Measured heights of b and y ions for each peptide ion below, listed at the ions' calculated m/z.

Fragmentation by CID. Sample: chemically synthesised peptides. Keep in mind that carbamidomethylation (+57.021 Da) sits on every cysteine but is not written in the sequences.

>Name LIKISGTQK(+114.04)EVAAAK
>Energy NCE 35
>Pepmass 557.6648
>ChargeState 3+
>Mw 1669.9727
> 218.150 5 y2+
> 227.175 11 b2+
> 230.150 2 y5++
> 289.187 8 y3+
> 355.270 7 b3+
> 357.231 1 b7++
> 360.224 15 y4+
> 415.740 17 y7++
> 421.261 9 b8++
> 459.293 15 y5+
> 468.354 14 b4+
> 479.769 4 y8++
> 530.293 10 y9++
> 542.330 16 b9++
> 588.335 33 y6+
> 602.320 15 y11++
> 606.851 6 b10++
> 612.408 4 b6+
> 656.385 9 b11++
> 658.862 28 y12++
> 691.904 5 b12++
> 713.456 31 b7+
> 722.910 100 y13++
> 727.422 9 b13++
> 762.941 18 b14++
> 779.452 23 y14++
> 830.473 15 y7+
> 841.514 6 b8+
> 958.532 1 y8+

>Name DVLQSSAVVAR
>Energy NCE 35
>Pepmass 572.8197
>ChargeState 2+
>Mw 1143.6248
> 175.119 5 y1+
> 215.103 20 b2+
> 246.156 16 y2+
> 328.187 24 b3+
> 345.224 28 y3+
> 409.230 10 y8++
> 444.293 21 y4+
> 456.245 38 b4+
> 465.772 100 y9++
> 515.330 27 y5+
> 543.277 27 b5+
> 602.362 50 y6+
> 630.309 9 b6+
> 689.394 87 y7+
> 701.346 9 b7+
> 800.415 17 b8+
> 817.453 46 y8+
> 899.483 15 b9+
> 930.537 14 y9+
> 970.520 5 b10+

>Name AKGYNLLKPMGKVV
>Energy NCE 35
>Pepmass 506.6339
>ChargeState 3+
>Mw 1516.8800
> 200.139 5 b2+
> 217.155 5 y2+
> 257.161 1 b3+
> 315.686 16 y6++
> 324.179 1 b6++
> 345.250 2 y3+
> 379.733 5 y7++
> 402.271 3 y4+
> 420.224 8 b4+
> 436.275 4 y8++
> 444.769 3 b8++
> 492.817 4 y9++
> 533.312 3 y5+
> 534.267 2 b5+
> 549.839 4 y10++
> 558.815 2 b10++
> 587.326 4 b11++
> 630.364 26 y6+
> 631.370 12 y11++
> 647.351 5 b6+
> 651.374 49 b12++
> 659.881 100 y12++
> 700.908 17 b13++
> 723.929 2 y13++
> 758.459 5 y7+
> 760.435 18 b7+
> 871.543 2 y8+
> 888.530 6 b8+